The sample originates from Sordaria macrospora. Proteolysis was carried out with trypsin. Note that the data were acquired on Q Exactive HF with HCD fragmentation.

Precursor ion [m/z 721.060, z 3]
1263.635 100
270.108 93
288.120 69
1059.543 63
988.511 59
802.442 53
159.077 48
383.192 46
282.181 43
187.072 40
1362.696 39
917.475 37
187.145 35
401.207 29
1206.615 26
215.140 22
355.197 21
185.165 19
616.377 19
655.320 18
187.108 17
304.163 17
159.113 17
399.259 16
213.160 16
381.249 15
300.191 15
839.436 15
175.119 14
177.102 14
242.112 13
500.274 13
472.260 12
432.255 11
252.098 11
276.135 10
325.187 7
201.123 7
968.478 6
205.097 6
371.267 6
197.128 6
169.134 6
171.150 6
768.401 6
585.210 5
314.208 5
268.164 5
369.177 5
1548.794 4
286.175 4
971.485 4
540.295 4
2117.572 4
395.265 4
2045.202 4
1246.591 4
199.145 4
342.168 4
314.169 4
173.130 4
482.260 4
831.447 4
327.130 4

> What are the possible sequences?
{"DATIVLSVVGFAADGEALKER": 0.99}

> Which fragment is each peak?
175.119 y1
304.163 y2
432.255 y3
616.377 y5
802.442 y7
917.475 y8
988.511 y9
1059.543 y10
1206.615 y11
1263.635 y12
1362.696 y13
1548.794 y15
831.447 y16 2+
187.072 b2
288.120 b3
401.207 b4
500.274 b5
971.485 y9-NH3
1246.591 y12-NH3
270.108 b3-H2O
383.192 b4-H2O
482.260 b5-H2O
159.077 a2
159.113 internal SV-CO
171.150 internal VV-CO
173.130 internal LS-CO
177.102 internal GF-CO
185.165 internal IV-CO
187.108 internal SV
187.145 internal TI-CO
197.128 internal TI-H2O
199.145 internal VV
201.123 internal LS
205.097 internal GF
213.160 internal IV
215.140 internal TI
268.164 internal ATI-H2O
276.135 internal GFA
282.181 internal VLS-H2O
286.175 internal ATI
300.191 internal VLS
314.169 internal EAL
314.208 internal TIV
399.259 internal VLSV

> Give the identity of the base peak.
m/z 1263.635 is due to y12, that is, the last 12 residues (GFAADGEALKER), charge 1+.

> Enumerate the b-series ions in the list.
b2, b3, b4 and b5.

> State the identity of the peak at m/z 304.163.
The identity of the m/z 304.163 peak is y2: the last 2 residues (ER), charge 1+.

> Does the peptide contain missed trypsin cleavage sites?
The number of missed sites is 1: after K19.